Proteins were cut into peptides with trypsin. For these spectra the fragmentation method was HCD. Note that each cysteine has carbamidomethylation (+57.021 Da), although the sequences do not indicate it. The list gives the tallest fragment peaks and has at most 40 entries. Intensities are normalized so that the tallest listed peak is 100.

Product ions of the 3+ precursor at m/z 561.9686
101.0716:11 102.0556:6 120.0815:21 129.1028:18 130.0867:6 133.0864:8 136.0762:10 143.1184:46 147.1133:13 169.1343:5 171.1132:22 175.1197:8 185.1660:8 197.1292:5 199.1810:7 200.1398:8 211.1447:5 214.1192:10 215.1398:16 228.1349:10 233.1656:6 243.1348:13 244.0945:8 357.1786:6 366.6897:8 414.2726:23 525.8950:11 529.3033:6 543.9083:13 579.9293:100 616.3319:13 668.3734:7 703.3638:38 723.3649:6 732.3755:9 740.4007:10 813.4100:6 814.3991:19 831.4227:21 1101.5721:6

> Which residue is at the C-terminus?
K (lysine).

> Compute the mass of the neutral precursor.
Evaluating 3 × (m/z − 1.00728) gives 1682.884 Da.

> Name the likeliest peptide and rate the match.
GIVNLNELQSSDGPLK
Confidence in the match: 99%

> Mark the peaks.
143.1184: a2, 703.3638: y7, 414.2726: y4, 171.1132: b2, 831.4227: y8, 814.3991: y8-17, 129.1028: y1-18, 215.1398: int. EL-28, 147.1133: y1, 616.3319: y6, 243.1348: int. EL, 101.0716: immonium Q, 740.4007: b7, 228.1349: int. NL, 214.1192: int. VN, 200.1398: int. NL-28, 244.0945: int. NE, 529.3033: y5, 723.3649: b7-17, 357.1786: int. LNE, 102.0556: immonium E, 130.0867: y1-17, 813.4100: y8-18, 211.1447: int. PL

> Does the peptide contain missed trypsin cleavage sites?
No.

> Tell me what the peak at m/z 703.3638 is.
For m/z 703.3638, the assignment is y7: the last 7 residues (SSDGPLK), charge 1+.

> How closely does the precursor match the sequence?
The mass error is 0.0 ppm, as the calculated m/z is 561.9686.

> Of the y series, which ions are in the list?
y1, y4, y5, y6, y7 and y8.